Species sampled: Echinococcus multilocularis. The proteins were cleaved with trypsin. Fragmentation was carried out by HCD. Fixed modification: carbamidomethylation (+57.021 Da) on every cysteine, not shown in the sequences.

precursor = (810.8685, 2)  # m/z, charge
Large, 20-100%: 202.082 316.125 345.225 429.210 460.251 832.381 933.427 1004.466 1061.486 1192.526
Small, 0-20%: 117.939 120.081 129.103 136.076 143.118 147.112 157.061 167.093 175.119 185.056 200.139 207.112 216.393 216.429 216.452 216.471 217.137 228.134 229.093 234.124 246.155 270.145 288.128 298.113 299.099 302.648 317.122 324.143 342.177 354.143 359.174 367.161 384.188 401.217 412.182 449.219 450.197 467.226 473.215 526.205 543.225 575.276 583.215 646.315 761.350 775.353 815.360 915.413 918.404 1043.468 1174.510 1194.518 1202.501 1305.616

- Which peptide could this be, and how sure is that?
  1. SNNLMGATGEADDVAR (0.99)

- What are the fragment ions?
  y1 at 175.119 | b2-NH3 at 185.056 | NL-CO internal at 200.139 | b2 at 202.082 | NL internal at 228.134 | NN internal at 229.093 | y2 at 246.155 | a3 at 288.128 | b3-H2O at 298.113 | b3-NH3 at 299.099 | b3 at 316.125 | NNL internal at 342.177 | y3 at 345.225 | NLM internal at 359.174 | a4 at 401.217 | b4-NH3 at 412.182 | b4 at 429.210 | y4 at 460.251 | NNLM internal at 473.215 | b5-NH3 at 543.225 | y5 at 575.276 | y6 at 646.315 | y7 at 775.353 | y8-NH3 at 815.360 | y8 at 832.381 | y9-H2O at 915.413 | y9 at 933.427 | y10 at 1004.466 | y11-H2O at 1043.468 | y11 at 1061.486 | y12-H2O at 1174.510 | y12 at 1192.526 | y13 at 1305.616